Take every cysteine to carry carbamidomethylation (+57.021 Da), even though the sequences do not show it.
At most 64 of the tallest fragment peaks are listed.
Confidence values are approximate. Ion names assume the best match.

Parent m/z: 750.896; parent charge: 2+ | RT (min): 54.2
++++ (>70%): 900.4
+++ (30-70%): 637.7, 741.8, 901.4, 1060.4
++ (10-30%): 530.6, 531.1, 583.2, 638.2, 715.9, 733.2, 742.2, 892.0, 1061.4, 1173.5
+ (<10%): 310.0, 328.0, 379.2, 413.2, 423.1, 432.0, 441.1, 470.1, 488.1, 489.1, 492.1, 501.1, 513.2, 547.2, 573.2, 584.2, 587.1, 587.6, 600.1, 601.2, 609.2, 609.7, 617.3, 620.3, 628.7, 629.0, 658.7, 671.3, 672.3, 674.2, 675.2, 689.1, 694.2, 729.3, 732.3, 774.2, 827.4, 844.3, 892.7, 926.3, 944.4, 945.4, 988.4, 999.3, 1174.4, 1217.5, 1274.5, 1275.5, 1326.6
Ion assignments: 432.0 = y4 | 547.2 = y5 | 900.4 = y8 | 1060.4 = y9 | 530.6 = y9++ | 1173.5 = y10 | 1274.5 = y11 | 637.7 = y11++ | 328.0 = b3 | 441.1 = b4 | 601.2 = b5 | 1326.6 = b12 | 583.2 = b5-H2O | 413.2 = a4 | 573.2 = a5 | 741.8 = precursor-H2O++ | 901.4 = y8 iso1 | 1061.4 = y9 iso1 | 1174.4 = y10 iso1 | 1275.5 = y11 iso1
Top hit: ILTLCPQQDGISR
Chance of being right: 0.99
Chemical formula: C63H109N19O21S | Calculated monoisotopic mass: 1499.7766 Da | Bonds covered: 7 of 12 | Protein match: TlpA family protein disulfide reductase (EHI47_34470, A0A444HK90) | Protein positions: 282-294 | Neutral mass: 1499.777 Da | Stretches of unproven order: P6-Q8, G10-S12

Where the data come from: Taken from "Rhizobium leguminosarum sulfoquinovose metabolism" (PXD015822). Sample origin: Rhizobium cf. leguminosarum. Sample details: material: whole cell lysate; treatment: sulfoquinovose. The protease here was trypsin. Precursors were fragmented using CID; instrument: LTQ Orbitrap Elite. Low-resolution MS/MS; allow 0.5 m/z on fragment masses.